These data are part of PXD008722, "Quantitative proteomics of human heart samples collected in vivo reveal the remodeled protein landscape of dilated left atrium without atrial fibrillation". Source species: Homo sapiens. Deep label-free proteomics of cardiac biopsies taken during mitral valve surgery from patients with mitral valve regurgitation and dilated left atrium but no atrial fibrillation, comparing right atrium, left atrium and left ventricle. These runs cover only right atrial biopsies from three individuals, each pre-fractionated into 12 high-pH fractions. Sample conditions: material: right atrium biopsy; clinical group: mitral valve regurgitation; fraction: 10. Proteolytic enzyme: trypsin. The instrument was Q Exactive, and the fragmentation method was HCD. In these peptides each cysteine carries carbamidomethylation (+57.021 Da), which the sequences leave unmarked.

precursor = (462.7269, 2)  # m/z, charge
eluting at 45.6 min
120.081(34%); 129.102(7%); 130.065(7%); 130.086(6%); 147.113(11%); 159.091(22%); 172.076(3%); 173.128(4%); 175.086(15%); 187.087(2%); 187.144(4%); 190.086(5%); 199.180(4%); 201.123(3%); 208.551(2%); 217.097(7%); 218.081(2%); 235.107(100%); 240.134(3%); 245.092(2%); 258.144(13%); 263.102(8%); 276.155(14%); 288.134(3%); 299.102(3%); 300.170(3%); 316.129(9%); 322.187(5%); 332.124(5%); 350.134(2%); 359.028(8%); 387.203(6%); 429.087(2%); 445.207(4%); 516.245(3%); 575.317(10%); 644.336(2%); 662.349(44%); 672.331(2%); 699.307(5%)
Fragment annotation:
* 147.113 = y(1) +K
* 276.155 = y(2) +E
* 575.317 = y(4) +LW
* 662.349 = y(5) +S
* 263.102 = b(2) +DF
* 350.134 = b(3) +S
* 129.102 = y(1)-18
* 130.086 = y(1)-17
* 258.144 = y(2)-18
* 644.336 = y(5)-18
* 245.092 = b(2)-18
* 332.124 = b(3)-18
* 445.207 = b(4)-18
* 235.107 = a(2)
* 173.128 = int(SL-28)
* 201.123 = int(SL)
* 288.134 = int(WE-28)
* 300.170 = int(LW)
* 316.129 = int(WE)
* 387.203 = int(SLW)
* 516.245 = int(SLWE)
* 120.081 = imm(F)
* 159.091 = imm(W)
Peptide: DFSLWEK
Chance of being right: 0.95
Mods: none
Elemental formula: C44H61N9O13
Precursor error: +0.4 ppm
Intensity explained: 80%
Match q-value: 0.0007
Protein: Apolipoprotein B-100 (APOB, P04114)
Precursor neutral mass: 923.439 Da